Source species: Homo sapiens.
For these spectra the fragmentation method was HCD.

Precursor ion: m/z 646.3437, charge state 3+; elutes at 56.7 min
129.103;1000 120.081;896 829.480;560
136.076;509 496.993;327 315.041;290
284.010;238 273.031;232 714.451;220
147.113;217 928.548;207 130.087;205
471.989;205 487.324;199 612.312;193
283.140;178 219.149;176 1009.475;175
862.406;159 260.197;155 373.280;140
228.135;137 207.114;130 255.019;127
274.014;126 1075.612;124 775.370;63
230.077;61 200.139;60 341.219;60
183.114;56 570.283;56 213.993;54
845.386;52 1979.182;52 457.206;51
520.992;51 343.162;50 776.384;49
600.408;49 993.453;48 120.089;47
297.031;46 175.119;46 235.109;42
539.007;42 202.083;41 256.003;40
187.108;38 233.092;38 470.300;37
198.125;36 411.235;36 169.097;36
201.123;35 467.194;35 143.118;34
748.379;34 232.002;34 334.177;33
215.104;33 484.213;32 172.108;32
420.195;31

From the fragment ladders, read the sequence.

At charge 3+, a precursor m/z of 646.3437 gives a neutral mass of 1936.009 Da.

y series from the C-terminal end, starting value H2O + H+ (19.018):
y1 147.113: +128.095 = K
y2 260.197: +113.084 = L/I
y3 373.280: +113.083 = L/I
y4 487.324: +114.044 = N
y5 600.408: +113.084 = L/I
y6 714.451: +114.043 = N
y7 829.480: +115.029 = D
y8 928.548: +99.068 = V
y9 1075.612: +147.064 = F
Remainder from the last y ion to MH+: 861.40 = a gap, left open

In the b series, reading runs from the N-terminus and begins at a proton (1.007):
b? 411.235: +410.228 = a gap, left open
b? 612.312: +201.077 = a gap that fits N + S (order open)
b? 775.370: +163.058 = Y
b? 862.406: +87.036 = S
b? 1009.475: +147.069 = F

These steps get as far as [410.228 Da][201.077 Da]YSFVDNLNLLK, leaving the gaps open. I and L are not distinguished.

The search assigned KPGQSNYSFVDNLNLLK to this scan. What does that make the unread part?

410.228: KPGQ, 410.228 by calculation
201.077: SN, 201.075 by calculation
The peptide's calculated mass is 1936.005 Da.

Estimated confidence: 99%
Assigned peaks: {"y1": 147.113, "y2": 260.197, "y3": 373.280, "y4": 487.324, "y5": 600.408, "y6": 714.451, "y7": 829.480, "y8": 928.548, "y9": 1075.612, "b4": 411.235, "b6": 612.312, "b7": 775.370, "b8": 862.406, "b9": 1009.475, "y1-H2O": 129.103, "y1-NH3": 130.087, "y4-NH3": 470.300, "b8-NH3": 845.386, "VD-CO internal": 187.108, "NL-CO internal": 200.139, "SN internal": 202.083, "SF-CO internal": 207.114, "VD internal": 215.104, "NL internal": 228.135, "DN internal": 230.077, "SF internal": 235.109, "PGQ internal": 283.140, "SFV internal": 334.177, "LNL internal": 341.219, "DNL internal": 343.162, "DNLN internal": 457.206, "PGQSN internal": 484.213, "imm F": 120.081, "imm Y": 136.076}